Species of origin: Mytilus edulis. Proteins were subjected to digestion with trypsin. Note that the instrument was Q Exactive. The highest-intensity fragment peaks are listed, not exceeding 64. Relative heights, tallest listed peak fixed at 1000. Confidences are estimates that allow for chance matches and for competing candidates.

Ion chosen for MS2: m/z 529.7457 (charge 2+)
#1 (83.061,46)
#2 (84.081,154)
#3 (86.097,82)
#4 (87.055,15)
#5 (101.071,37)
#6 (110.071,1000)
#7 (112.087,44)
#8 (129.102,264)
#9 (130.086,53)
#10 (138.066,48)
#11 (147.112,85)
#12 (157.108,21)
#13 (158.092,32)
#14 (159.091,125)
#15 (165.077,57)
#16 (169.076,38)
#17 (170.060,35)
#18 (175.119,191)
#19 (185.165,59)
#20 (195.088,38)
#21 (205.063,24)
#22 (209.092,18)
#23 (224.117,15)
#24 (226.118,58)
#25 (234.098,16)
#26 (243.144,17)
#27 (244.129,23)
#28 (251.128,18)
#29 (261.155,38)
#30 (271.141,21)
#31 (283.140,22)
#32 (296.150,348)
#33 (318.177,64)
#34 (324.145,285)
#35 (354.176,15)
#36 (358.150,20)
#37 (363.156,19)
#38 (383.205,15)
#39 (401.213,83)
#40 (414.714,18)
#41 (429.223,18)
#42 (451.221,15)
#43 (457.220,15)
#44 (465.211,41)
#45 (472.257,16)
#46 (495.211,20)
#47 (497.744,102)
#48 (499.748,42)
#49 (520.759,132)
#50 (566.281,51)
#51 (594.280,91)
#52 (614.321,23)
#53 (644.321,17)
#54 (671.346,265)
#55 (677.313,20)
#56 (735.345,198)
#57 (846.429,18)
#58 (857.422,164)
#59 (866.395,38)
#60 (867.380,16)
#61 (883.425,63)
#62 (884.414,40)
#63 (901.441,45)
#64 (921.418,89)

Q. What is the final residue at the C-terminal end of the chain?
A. K, lysine.

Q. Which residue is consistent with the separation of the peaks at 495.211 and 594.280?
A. The match is valine (V): gap 99.069, residue mass 99.068.

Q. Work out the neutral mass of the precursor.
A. The m/z less the proton mass (1.00728), all multiplied by 2, is 1057.477 Da.

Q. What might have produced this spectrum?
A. {"HWGGGVM(ox)GNK": "confident, 99%"}

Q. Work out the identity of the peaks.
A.
imm(H): 110.071
a2: 296.150
b2: 324.145
y8-CH4SO: 671.346
y1-H2O: 129.102
y8: 735.345
y9-CH4SO: 857.422
imm(K-NH3): 84.081
imm(W): 159.091
p-CH4SO^2+: 497.744
b6: 594.280
y9: 921.418
y1: 147.112
y4-CH4SO: 401.213
y3: 318.177
y1-NH3: 130.086
a6: 566.281
y4: 465.211
y2: 261.155
int M(ox)G: 205.063
y7-CH4SO: 614.321
y2-NH3: 244.129
int GGGV: 271.141
b5: 495.211
b7-CH4SO: 677.313
int WGGG: 358.150
b3-H2O: 363.156
y2-H2O: 243.144
imm(N): 87.055